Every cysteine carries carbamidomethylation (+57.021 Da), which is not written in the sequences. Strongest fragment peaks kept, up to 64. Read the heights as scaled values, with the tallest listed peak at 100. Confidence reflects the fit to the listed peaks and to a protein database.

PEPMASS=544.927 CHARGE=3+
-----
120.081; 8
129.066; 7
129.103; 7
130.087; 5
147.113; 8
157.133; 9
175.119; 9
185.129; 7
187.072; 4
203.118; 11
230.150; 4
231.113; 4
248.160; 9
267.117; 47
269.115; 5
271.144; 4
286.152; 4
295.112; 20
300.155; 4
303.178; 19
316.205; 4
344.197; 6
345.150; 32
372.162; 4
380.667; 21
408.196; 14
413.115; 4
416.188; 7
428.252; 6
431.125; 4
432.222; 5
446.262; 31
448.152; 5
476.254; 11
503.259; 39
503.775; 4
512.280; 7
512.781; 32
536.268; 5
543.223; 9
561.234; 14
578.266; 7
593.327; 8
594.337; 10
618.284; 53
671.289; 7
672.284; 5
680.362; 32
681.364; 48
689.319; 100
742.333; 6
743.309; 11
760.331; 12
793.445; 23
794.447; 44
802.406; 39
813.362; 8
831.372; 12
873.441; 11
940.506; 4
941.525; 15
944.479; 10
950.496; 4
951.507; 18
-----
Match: Q[Deamidated]CASLQAAIADAEQR
Estimated confidence: 55%
Neutral mass: 1631.759 Da
Fragment assignments:
y1 175.119
y2 303.178
y3 432.222
y4 503.259
y5 618.284
y6 689.319
y7 802.406
y8 873.441
y9 944.479
b4 448.152
b5 561.234
b7 760.331
b8 831.372
y2-NH3 286.152
b4-NH3 431.125
b5-H2O 543.223
b6-H2O 671.289
b7-NH3 743.309
b8-H2O 813.362
internal AI-CO 157.133
internal AI 185.129
internal AD 187.072
internal IAD 300.155

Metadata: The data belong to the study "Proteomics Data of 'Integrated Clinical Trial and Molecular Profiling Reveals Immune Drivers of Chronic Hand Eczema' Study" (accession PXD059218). Biological source: Homo sapiens. Digest: trypsin. Spectra from Orbitrap Exploris 480, fragmentation method HCD.